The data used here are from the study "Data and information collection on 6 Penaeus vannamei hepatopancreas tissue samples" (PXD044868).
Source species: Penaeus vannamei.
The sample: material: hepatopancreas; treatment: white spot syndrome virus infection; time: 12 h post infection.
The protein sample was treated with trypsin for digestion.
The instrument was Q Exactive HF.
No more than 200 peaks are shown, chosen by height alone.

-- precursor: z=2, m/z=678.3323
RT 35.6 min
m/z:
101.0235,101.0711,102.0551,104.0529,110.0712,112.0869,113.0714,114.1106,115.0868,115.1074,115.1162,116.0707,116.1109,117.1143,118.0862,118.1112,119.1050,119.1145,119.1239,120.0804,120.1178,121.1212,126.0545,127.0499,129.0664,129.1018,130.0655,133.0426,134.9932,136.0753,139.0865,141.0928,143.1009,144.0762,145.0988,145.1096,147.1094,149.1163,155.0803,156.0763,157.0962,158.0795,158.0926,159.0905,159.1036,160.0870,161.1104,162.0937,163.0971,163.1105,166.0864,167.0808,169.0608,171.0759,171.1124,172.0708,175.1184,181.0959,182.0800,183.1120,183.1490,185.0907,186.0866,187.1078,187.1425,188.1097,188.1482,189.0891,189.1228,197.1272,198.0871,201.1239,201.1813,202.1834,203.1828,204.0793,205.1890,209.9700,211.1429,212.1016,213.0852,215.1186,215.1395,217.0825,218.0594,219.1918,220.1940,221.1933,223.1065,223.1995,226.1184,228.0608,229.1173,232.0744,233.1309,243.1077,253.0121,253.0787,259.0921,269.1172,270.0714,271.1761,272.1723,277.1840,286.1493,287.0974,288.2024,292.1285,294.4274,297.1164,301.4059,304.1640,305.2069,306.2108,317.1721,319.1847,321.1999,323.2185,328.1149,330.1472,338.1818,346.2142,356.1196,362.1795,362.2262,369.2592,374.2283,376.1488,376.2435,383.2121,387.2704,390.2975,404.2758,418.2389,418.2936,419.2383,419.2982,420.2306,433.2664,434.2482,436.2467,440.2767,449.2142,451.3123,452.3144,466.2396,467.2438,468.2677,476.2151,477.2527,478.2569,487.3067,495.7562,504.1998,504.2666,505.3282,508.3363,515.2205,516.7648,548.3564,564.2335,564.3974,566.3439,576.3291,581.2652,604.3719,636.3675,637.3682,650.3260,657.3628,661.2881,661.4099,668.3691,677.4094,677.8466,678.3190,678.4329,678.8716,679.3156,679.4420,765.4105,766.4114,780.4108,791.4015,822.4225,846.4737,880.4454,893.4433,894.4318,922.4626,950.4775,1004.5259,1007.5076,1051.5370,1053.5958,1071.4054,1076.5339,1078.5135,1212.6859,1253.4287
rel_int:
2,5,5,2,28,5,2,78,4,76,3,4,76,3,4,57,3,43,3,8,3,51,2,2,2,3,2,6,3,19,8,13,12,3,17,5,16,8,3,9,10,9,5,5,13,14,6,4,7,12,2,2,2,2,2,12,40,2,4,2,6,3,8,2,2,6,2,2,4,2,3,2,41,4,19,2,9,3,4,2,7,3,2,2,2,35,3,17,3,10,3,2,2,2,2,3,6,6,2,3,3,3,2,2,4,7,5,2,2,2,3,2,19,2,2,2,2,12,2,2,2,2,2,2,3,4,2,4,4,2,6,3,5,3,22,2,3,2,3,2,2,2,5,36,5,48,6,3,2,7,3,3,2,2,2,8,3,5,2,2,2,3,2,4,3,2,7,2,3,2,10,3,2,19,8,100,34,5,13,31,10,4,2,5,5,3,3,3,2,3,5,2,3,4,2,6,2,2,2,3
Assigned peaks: 101.07 = imm Q; 102.06 = imm E; 104.05 = imm M; 114.11 = reporter; 115.11 = reporter; 115.12 = reporter; 116.11 = reporter; 117.11 = reporter; 118.11 = reporter; 119.11 = reporter; 119.11 = reporter; 120.12 = reporter; 121.12 = reporter; 133.04 = imm C(cam); 171.11 = y2-H2O; 189.12 = y2; 390.30 = a1; 418.29 = b1; 419.30 = b1 13C; 487.31 = b2-H2O; 505.33 = b2; 636.37 = b3; 637.37 = b3 13C; 765.41 = b4; 766.41 = b4 13C; 822.42 = b5; 950.48 = b6; 1007.51 = b7
Plausible peptides:
#1 (+304.21)-ISMEGQGC(+57.02)AV, probability 0.90
Mods: an iTRAQ 8-plex tag on the N-terminus and carbamidomethylation on C8; Share of listed intensity explained: 30%; Residues whose order the peaks leave open: A9-V10